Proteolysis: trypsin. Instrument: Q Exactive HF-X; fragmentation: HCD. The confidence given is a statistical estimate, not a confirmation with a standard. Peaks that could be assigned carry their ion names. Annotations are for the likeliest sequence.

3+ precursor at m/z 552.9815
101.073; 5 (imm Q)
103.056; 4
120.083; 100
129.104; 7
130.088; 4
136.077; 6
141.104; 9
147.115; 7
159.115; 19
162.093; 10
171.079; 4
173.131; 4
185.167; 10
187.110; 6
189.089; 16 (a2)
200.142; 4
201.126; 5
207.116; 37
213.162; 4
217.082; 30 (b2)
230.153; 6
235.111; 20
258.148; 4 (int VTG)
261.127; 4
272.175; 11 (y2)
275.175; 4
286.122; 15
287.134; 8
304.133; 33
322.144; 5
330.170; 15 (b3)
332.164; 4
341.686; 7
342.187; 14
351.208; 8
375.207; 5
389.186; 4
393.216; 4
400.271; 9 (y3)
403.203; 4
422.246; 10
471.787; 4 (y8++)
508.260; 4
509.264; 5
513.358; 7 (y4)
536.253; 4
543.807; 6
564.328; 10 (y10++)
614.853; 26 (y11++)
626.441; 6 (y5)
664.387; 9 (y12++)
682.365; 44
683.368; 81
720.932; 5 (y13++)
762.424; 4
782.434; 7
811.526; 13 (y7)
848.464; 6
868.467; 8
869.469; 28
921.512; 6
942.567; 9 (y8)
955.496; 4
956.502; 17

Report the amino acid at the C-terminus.
It is arginine (R).

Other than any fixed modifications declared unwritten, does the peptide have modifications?
No, none to report.

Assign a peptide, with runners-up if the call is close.
SELVTGQMGQIIKPR, 99%
Apparently also in the isolation window: FSSVPYAGFK/2 at m/z 551.79, with y1 147.115, b2 235.111, b3 322.144, y3 351.208, y4 422.246, y6 682.365, y8 868.467, y9 955.496